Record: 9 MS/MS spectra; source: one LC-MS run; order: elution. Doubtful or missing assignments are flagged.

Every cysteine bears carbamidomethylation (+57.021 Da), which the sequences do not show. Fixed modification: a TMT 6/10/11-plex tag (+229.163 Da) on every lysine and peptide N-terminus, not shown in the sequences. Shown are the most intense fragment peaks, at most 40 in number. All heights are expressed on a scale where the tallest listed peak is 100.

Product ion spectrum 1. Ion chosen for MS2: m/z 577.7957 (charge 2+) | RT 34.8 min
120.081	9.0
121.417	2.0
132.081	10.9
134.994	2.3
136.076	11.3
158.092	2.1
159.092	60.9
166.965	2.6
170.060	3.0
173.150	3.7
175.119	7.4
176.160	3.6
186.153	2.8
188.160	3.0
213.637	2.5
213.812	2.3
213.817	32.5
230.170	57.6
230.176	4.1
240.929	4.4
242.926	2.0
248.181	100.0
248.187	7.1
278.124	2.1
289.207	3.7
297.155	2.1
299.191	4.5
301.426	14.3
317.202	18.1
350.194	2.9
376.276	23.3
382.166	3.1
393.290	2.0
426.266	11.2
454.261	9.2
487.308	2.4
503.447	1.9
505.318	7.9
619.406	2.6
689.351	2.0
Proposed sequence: unassigned

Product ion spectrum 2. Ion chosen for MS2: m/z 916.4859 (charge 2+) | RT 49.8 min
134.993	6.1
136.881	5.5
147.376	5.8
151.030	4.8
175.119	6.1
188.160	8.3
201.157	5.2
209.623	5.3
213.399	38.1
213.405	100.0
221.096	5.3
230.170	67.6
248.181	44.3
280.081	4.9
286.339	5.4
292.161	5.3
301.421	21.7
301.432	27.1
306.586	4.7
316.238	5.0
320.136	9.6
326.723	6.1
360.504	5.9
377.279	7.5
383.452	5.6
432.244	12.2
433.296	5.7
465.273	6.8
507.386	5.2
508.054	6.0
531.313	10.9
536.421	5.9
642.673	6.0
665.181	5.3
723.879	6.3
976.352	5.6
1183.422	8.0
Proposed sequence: unassigned

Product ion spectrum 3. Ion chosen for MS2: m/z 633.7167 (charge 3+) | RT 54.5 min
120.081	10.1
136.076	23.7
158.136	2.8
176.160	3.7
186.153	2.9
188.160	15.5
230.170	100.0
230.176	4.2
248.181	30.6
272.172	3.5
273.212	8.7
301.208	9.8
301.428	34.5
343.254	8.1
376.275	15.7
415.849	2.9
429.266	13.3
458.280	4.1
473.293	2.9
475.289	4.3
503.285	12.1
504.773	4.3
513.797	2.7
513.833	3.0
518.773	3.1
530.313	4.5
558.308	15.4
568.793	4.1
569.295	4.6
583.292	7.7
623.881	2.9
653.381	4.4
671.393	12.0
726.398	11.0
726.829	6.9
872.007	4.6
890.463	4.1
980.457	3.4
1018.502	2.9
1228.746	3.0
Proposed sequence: AQEIFAKYNK - 90%
PTMs: only the fixed ones
Chemical formula: C80[13C]12H146N17[15N]3O22
Precursor error: +2.6 ppm
Bonds covered: 6 of 9
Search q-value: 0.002
Residues the ladder does not order: F5-K7, Y8-N9
Peak identities:
120.081	10.1 <imm F>
136.076	23.7 <imm Y>
158.136	2.8 <?>
176.160	3.7 <?>
186.153	2.9 <?>
188.160	15.5 <?>
230.170	100.0 <intact tag>
230.176	4.2 <?>
248.181	30.6 <?>
272.172	3.5 <?>
273.212	8.7 <a1>
301.208	9.8 <b1>
301.428	34.5 <?>
343.254	8.1 <?>
376.275	15.7 <y1>
415.849	2.9 <?>
429.266	13.3 <b2>
458.280	4.1 <?>
473.293	2.9 <y2-NH3>
475.289	4.3 <?>
503.285	12.1 <?>
504.773	4.3 <?>
513.797	2.7 <?>
513.833	3.0 <?>
518.773	3.1 <?>
530.313	4.5 <a3>
558.308	15.4 <b3>
568.793	4.1 <?>
569.295	4.6 <?>
583.292	7.7 <?>
623.881	2.9 <b7(2+)>
653.381	4.4 <y3>
671.393	12.0 <b4>
726.398	11.0 <?>
726.829	6.9 <?>
872.007	4.6 <?>
890.463	4.1 <?>
980.457	3.4 <?>
1018.502	2.9 <?>
1228.746	3.0 <y6>

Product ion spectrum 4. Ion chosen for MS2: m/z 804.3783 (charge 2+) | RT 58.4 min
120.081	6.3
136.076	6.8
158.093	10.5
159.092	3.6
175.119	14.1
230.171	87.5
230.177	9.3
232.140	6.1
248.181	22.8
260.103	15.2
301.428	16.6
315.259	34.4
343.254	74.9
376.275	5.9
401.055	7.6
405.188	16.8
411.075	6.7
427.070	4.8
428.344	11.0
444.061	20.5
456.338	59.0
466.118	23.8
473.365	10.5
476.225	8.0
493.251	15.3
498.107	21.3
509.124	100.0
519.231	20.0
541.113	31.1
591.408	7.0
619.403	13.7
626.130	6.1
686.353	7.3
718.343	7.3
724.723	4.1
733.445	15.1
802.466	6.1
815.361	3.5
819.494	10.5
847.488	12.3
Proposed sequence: not identified

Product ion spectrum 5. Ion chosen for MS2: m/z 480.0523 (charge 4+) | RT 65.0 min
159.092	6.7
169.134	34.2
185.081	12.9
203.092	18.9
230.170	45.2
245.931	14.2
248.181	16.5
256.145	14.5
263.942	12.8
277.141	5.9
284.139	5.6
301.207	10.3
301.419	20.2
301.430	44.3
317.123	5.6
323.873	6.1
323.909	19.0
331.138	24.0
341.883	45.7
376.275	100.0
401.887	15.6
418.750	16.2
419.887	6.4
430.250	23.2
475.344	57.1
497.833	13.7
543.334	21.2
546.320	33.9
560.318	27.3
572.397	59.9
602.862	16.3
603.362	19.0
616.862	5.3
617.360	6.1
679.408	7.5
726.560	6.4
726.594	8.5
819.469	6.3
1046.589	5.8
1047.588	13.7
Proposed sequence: AELHRPWLLPVK - 99%
PTMs: only the fixed ones
Chemical formula: C86[13C]8H151N21[15N]2O19
Precursor error: +1.8 ppm
Bonds covered: 9 of 11
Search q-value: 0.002
Residues the ladder does not order: H4-R5, P6-W7
Peak identities:
159.092	6.7 <imm W>
169.134	34.2 <?>
185.081	12.9 <?>
203.092	18.9 <?>
230.170	45.2 <intact tag>
245.931	14.2 <?>
248.181	16.5 <?>
256.145	14.5 <int(PW-CO)>
263.942	12.8 <?>
277.141	5.9 <?>
284.139	5.6 <int(PW)>
301.207	10.3 <b1>
301.419	20.2 <?>
301.430	44.3 <?>
317.123	5.6 <?>
323.873	6.1 <?>
323.909	19.0 <?>
331.138	24.0 <?>
341.883	45.7 <?>
376.275	100.0 <y1>
401.887	15.6 <?>
418.750	16.2 <b5(2+)>
419.887	6.4 <?>
430.250	23.2 <b2>
475.344	57.1 <y2>
497.833	13.7 <?>
543.334	21.2 <b3>
546.320	33.9 <?>
560.318	27.3 <b7(2+)>
572.397	59.9 <y3>
602.862	16.3 <?>
603.362	19.0 <?>
616.862	5.3 <b8(2+)>
617.360	6.1 <b8(2+) M+1>
679.408	7.5 <?>
726.560	6.4 <?>
726.594	8.5 <?>
819.469	6.3 <b5-NH3>
1046.589	5.8 <?>
1047.588	13.7 <?>

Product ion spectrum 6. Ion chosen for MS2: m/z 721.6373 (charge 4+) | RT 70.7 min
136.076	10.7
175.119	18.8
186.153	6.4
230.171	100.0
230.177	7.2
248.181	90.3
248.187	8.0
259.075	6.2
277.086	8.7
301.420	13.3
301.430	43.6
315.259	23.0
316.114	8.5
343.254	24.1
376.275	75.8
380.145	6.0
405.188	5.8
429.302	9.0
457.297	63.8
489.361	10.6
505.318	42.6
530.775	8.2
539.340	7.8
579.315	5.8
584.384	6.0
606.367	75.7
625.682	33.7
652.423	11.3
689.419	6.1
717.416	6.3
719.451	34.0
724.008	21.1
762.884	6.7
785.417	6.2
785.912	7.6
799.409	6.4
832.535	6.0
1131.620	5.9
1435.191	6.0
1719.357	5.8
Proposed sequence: no reliable match

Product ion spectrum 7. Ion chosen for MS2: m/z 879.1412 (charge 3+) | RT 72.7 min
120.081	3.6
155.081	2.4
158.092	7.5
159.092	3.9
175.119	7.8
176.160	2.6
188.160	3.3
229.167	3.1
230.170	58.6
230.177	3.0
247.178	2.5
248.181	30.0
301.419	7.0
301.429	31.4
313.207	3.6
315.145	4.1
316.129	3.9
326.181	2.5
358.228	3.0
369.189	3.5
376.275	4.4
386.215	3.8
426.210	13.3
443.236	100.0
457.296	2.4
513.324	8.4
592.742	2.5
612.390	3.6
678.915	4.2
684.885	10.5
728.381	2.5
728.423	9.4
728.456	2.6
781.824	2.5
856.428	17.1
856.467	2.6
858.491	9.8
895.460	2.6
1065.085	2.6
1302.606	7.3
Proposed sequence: M[+15.9949]LSVNKSVSMLDLQGDGPGGR - 85%
PTMs: oxidation on M1
Chemical formula: C105[13C]8H193N29[15N]2O36S2
Precursor error: +5.4 ppm
Bonds covered: 5 of 20
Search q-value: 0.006
Residues the ladder does not order: M1-V8, S9-D12, L13-D16, P18-G20
Peak identities:
120.081	3.6 <?>
155.081	2.4 <int(GP)>
158.092	7.5 <y1-NH3>
159.092	3.9 <?>
175.119	7.8 <y1>
176.160	2.6 <?>
188.160	3.3 <?>
229.167	3.1 <?>
230.170	58.6 <intact tag>
230.177	3.0 <?>
247.178	2.5 <?>
248.181	30.0 <?>
301.419	7.0 <?>
301.429	31.4 <?>
313.207	3.6 <?>
315.145	4.1 <?>
316.129	3.9 <?>
326.181	2.5 <?>
358.228	3.0 <?>
369.189	3.5 <y4-NH3>
376.275	4.4 <?>
386.215	3.8 <y4>
426.210	13.3 <y5-NH3>
443.236	100.0 <y5>
457.296	2.4 <?>
513.324	8.4 <b3-CH4SO>
592.742	2.5 <?>
612.390	3.6 <b4-CH4SO>
678.915	4.2 <?>
684.885	10.5 <?>
728.381	2.5 <?>
728.423	9.4 <?>
728.456	2.6 <?>
781.824	2.5 <?>
856.428	17.1 <y9>
856.467	2.6 <?>
858.491	9.8 <?>
895.460	2.6 <?>
1065.085	2.6 <?>
1302.606	7.3 <y13>

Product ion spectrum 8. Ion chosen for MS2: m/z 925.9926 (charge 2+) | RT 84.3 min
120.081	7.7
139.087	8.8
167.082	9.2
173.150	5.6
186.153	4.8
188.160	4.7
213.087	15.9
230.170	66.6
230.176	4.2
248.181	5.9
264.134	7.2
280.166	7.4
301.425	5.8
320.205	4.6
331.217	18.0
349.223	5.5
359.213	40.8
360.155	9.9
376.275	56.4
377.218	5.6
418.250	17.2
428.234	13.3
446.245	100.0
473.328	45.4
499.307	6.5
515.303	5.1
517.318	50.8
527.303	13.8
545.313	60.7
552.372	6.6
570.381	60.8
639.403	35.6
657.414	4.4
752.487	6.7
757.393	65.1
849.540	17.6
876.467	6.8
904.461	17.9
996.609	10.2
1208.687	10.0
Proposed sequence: no reliable match

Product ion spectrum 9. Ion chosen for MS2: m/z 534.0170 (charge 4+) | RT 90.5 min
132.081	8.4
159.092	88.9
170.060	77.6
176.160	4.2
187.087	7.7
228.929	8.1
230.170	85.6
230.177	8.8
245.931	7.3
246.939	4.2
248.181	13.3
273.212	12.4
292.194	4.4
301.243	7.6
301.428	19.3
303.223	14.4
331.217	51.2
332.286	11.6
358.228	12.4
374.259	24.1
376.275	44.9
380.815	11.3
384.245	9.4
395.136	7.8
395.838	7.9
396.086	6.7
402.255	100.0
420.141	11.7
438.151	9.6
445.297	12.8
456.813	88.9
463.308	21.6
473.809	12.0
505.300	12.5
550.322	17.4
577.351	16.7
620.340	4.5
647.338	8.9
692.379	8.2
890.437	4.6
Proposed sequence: no peptide assigned

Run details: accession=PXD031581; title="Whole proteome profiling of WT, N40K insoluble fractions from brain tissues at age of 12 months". The specimen is from Mus musculus. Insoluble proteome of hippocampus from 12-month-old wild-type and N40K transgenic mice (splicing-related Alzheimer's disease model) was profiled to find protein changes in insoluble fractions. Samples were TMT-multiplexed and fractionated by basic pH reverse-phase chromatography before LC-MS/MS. Experimental condition: run type: fraction series; material: hippocampus; time: 12 months of age; extract: RIPA-insoluble fraction (8 M urea, 2% SDS); tmt mix: wild type and N40K transgenic; fraction: 32. enzyme=trypsin. Tandem mass spectra were obtained on Q Exactive HF by means of HCD fragmentation.